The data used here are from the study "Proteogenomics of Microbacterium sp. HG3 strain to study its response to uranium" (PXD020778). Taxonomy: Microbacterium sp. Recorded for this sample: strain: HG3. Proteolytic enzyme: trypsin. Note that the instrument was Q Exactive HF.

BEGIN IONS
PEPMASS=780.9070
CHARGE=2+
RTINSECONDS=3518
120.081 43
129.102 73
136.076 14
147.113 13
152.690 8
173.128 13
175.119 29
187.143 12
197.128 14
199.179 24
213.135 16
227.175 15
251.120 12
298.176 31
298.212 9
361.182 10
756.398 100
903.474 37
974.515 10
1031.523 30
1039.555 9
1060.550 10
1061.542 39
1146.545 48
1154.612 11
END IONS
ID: LTTVDQFPLGQGER - 90%
Modifications: none
Calculated monoisotopic mass: 1559.7944 Da
Precursor mass error: +3.3 ppm
Share of listed intensity explained: 56%
Cleavages seen: 6 of 13
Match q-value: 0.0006
Precursor neutral mass: 1559.799 Da
Residues whose order the peaks leave open: L1-V4, P8-Q11, G12-E13
Peak annotations: immonium F = 120.081, y1 = 175.119, a2 = 187.143, b2-H2O = 197.128, b3-H2O = 298.176, y3 = 361.182, y7 = 756.398, y8 = 903.474, y9 = 1031.523, y10 = 1146.545